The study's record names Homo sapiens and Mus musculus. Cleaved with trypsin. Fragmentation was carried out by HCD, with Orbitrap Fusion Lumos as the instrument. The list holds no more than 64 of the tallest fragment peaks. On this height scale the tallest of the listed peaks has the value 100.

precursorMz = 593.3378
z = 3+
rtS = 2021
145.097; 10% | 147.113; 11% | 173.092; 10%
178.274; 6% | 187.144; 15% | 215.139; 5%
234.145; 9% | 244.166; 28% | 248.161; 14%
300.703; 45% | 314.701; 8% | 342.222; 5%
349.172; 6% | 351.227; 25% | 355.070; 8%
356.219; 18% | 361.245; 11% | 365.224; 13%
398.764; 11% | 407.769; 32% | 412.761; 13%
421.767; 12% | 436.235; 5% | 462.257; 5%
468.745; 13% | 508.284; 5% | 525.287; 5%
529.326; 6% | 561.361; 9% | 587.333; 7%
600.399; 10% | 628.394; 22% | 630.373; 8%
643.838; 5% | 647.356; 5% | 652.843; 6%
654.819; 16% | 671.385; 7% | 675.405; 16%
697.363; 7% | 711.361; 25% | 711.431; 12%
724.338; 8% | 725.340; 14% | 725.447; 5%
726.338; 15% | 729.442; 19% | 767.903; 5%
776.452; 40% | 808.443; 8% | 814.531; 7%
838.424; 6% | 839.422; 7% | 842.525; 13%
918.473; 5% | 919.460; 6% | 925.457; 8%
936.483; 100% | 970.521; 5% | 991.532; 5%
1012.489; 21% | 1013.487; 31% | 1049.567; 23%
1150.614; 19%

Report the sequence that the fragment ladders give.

Precursor (3+) at m/z 593.3378: neutral mass 1776.992 Da.

y ladder as read from the C-terminus, with water plus a proton (19.018) as the base:
y1 147.113: +128.095 = K
y2 248.161: +101.048 = T
y3 361.245: +113.084 = L/I
y5 561.361: +200.116 = a gap that fits L/I + S, or T + V (order open)
y6 675.405: +114.044 = N
y7 776.452: +101.047 = T
y8 936.483: +160.031 = C(+57.02)
y9 1049.567: +113.084 = L/I
y10 1150.614: +101.047 = T
End of the y ladder to MH+: 627.38 = a gap of unknown composition

b series read N-terminus first; origin at a proton (1.007):
b ion 529.326: +528.319 = a gap of unknown composition
b ion 628.394: +99.068 = V
b ion 729.442: +101.048 = T
b ion 842.525: +113.083 = L/I

What the steps support is [528.319 Da]VTLC[Carbamidomethyl]TN[200.116 Da]LTK; they leave the rest open. Read L as L or I.

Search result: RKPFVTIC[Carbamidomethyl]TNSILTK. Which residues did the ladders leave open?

528.319 = RKPF (calculated 528.317)
200.116 = SI (calculated 200.116)
Calculated mass 1776.992 Da; observed 1776.992 Da.

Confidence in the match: very strong, 99%
Fragment matches:
y1: 147.11
internal-TI-CO: 187.14
internal-TI: 215.14
y2: 248.16
b5 2+: 314.70
b6-H2O 2+: 356.22
y3: 361.25
b6 2+: 365.22
b7-H2O 2+: 412.76
b7 2+: 421.77
y8 2+: 468.75
y9 2+: 525.29
b4: 529.33
y5: 561.36
prec-H2O 3+: 587.33
a5: 600.40
b5: 628.39
b11-H2O 2+: 643.84
b11 2+: 652.84
y6: 675.41
b6-H2O: 711.43
b6: 729.44
y7: 776.45
a7: 814.53
b7: 842.53
y8-H2O: 918.47
y8-NH3: 919.46
y8: 936.48
y9: 1049.57
y10: 1150.61